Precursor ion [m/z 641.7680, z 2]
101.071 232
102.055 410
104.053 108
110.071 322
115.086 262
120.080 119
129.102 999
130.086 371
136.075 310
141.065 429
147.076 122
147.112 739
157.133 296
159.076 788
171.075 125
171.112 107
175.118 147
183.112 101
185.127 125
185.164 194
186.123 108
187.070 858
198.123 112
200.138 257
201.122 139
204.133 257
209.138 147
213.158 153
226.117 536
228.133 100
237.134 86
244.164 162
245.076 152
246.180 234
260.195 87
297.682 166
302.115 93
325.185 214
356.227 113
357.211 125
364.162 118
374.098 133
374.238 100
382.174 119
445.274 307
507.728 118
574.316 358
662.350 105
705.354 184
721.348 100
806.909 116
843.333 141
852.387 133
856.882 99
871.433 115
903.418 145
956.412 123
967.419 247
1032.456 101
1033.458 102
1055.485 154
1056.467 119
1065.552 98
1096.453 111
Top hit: GEEDM(ox)MEAQVK
Confidence: 0.60
Other contenders: GEEDMM(ox)EAQVK [0.35]
Source protein: T-complex protein 1 subunit theta (CCT8, A0A671WRU4) | Protein positions: 271-281 | Taxon: Sparus aurata | Observed mass: 1281.521 Da
Fragment annotation under the best match: 101.071 is Q immonium; 102.055 is E immonium; 104.053 is M immonium; 129.102 is y1-H2O; 130.086 is y1-NH3; 147.112 is y1; 159.076 is a2; 187.070 is b2; 246.180 is y2; 356.227 is y3-H2O; 357.211 is y3-NH3; 374.238 is y3; 445.274 is y4; 574.316 is y5; 705.354 is y6; 852.387 is y7; 903.418 is y8-CH4SO; 967.419 is y8; 1032.456 is y9-CH4SO; 1033.458 is y9-CH4SO 13C; 1096.453 is y9

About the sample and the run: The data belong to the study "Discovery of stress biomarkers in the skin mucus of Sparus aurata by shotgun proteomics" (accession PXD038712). The sample originates from Sparus aurata. Enzyme: trypsin. Spectrometer: Q Exactive.